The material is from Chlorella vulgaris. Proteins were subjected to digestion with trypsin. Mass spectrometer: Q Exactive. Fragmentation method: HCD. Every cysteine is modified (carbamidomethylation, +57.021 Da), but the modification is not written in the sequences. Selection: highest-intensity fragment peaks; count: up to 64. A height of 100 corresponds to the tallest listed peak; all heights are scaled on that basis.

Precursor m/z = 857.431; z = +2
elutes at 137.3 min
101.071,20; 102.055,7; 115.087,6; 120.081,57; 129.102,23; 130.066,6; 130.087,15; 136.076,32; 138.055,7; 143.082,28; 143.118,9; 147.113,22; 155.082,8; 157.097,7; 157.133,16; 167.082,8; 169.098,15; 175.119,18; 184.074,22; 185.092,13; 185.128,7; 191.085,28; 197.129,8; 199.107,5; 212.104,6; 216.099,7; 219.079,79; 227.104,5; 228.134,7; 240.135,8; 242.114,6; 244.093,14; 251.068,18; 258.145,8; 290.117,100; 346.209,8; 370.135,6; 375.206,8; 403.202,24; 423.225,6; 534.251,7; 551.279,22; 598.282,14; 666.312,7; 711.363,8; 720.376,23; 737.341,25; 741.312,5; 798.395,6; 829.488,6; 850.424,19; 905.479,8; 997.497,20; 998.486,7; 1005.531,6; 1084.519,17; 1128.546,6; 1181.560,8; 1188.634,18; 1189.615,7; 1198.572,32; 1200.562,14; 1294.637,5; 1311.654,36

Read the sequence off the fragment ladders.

The precursor ion (m/z 857.431, charge 2+) has a neutral mass of 1712.847 Da.

y ions: C-terminus first, starting mass water plus a proton (19.018):
y1 147.113: +128.095 = K
y3 423.225: +276.112 = maybe E + F; order not shown
y4 551.279: +128.054 = Q
y5 666.312: +115.033 = D
y6 737.341: +71.029 = A
y7 850.424: +113.083 = L/I
y8 997.497: +147.073 = F
y9 1084.519: +87.022 = S
y10 1198.572: +114.053 = N
y11 1311.654: +113.082 = L/I
Gap from the last y ion to MH+: 402.20 = an unread stretch

Reading from the N-terminal end, the b series starts at a proton (1.007):
b2 219.079: +218.072 = maybe A + M(+15.99), or M + S; order not shown
b3 290.117: +71.038 = A
b4 403.202: +113.085 = L/I

That gives [218.072 Da]ALLNSFLADQ[276.112 Da]K; these steps do not settle the rest. I and L are not distinguished.

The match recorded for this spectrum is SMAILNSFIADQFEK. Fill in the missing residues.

218.072 = SM (calculated 218.073)
276.112 = FE (calculated 276.111)
Its calculated mass is 1712.844 Da, and the precursor gives 1712.847.

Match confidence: 0.99
Peak annotations: 101.071 [Imm-Q], 102.055 [Imm-E], 120.081 [Imm-F], 129.102 [y1-H2O], 130.087 [y1-NH3], 147.113 [y1], 157.133 [internal-AI-CO], 185.128 [internal-AI], 191.085 [a2], 216.099 [internal-DQ-CO], 219.079 [b2], 228.134 [internal-LN], 244.093 [internal-DQ], 258.145 [y2-H2O], 290.117 [b3], 375.206 [a4], 403.202 [b4], 423.225 [y3], 534.251 [y4-NH3], 551.279 [y4], 666.312 [y5], 737.341 [y6], 850.424 [y7], 997.497 [y8], 1084.519 [y9], 1181.560 [y10-NH3], 1198.572 [y10], 1294.637 [y11-NH3], 1311.654 [y11]